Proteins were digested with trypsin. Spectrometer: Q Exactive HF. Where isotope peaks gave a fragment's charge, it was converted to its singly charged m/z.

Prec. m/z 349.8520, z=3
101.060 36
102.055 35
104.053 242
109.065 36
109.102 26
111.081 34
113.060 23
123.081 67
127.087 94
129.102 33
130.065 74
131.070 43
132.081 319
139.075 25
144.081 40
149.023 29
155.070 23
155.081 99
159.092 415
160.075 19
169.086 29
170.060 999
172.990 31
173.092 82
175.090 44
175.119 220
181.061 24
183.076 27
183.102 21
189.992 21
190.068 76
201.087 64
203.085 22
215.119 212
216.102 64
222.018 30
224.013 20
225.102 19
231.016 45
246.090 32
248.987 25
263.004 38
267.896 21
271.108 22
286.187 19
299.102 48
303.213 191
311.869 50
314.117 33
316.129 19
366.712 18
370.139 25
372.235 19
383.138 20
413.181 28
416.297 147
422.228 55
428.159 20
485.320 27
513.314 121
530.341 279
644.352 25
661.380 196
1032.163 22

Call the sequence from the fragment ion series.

The precursor at m/z 349.8520, charge 3+, has a neutral mass of 1046.534 Da.

From a start of water plus a proton (19.018), the y ions read from the C-terminal end:
y1 175.119: +156.101 = R
y2 303.213: +128.094 = K
y3 416.297: +113.084 = L/I
y4 530.341: +114.044 = N
y5 661.380: +131.039 = M
The gap from the last y ion to the whole peptide (MH+) is 386.16, which corresponds to a stretch that the mass alone does not identify

These steps get as far as <gap 386.16>MNLKR, leaving the gaps open. Any L could be I.

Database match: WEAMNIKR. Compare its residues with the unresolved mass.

The gap of 386.16 is WEA, calculated 386.159.
Whole peptide: calculated 1046.533 Da, measured 1046.534.

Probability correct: 0.99
Annotation: imm(E) 102.055; imm(M) 104.053; imm(W) 159.092; y(1) 175.119; y(2)-NH3 286.187; y(2) 303.213; b(2) 316.129; y(6) 2+ 366.712; y(3) 416.297; y(7)-H2O 2+ 422.228; y(4)-NH3 513.314; y(4) 530.341; y(5)-NH3 644.352; y(5) 661.380